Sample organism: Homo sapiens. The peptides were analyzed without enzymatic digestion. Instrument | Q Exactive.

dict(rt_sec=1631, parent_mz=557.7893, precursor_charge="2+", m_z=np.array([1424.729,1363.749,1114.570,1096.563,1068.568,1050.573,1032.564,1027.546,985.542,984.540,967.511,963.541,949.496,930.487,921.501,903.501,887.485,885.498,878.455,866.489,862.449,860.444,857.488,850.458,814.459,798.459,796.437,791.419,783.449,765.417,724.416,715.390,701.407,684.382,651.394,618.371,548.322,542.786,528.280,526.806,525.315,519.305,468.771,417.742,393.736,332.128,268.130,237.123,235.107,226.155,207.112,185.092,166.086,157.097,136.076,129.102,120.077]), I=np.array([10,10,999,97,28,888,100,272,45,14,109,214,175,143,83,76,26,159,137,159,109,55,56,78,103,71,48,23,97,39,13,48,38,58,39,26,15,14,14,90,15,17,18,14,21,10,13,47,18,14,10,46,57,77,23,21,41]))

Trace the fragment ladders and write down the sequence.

The precursor appears at m/z 557.7893 with charge 2+; its neutral mass is 1113.564 Da.

Reading the y ions from the C-terminus, with water plus a proton (19.018) as the start:
y1 166.086: +147.068 = F
y2 237.123: +71.037 = A
y4 528.280: +291.157 = perhaps K + Y (order unknown)
y5 684.382: +156.102 = R
y6 783.449: +99.067 = V
y7 930.487: +147.038 = M(+15.99)
y8 1027.546: +97.059 = P
Difference between MH+ and the last y ion: 87.03 = S

Reading from the N-terminal end, the b series starts at a proton (1.007):
b2 185.092: +184.085 = perhaps P + S (order unknown)
b3 332.128: +147.036 = M(+15.99)
b 715.390: +383.262 = an open gap
b 878.455: +163.065 = Y
b 949.496: +71.041 = A
Subtracting water and the last b ion from MH+: 147.06 = F

Between the cleavages of b 715.390 and y 528.280, by the precursor mass: 128.09 = K

Peptide match SPM(+15.99)VRKYAF; calc. mass 1113.564 Da.

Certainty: 0.99
Peak identities:
| m/z | ion |
|---|---|
| 136.076 | immonium Y |
| 157.097 | a2 |
| 166.086 | y1 |
| 185.092 | b2 |
| 237.123 | y2 |
| 268.130 | b3-CH4SO |
| 332.128 | b3 |
| 519.305 | internal RKYA |
| 528.280 | y4 |
| 651.394 | b6-CH4SO |
| 684.382 | y5 |
| 715.390 | b6 |
| 783.449 | y6 |
| 791.419 | internal PM(+15.99)VRKY |
| 814.459 | b7-CH4SO |
| 850.458 | a7 |
| 860.444 | b7-H2O |
| 866.489 | y7-CH4SO |
| 878.455 | b7 |
| 885.498 | b8-CH4SO |
| 921.501 | a8 |
| 930.487 | y7 |
| 949.496 | b8 |
| 963.541 | y8-CH4SO |
| 1027.546 | y8 |
| 1114.570 | prec |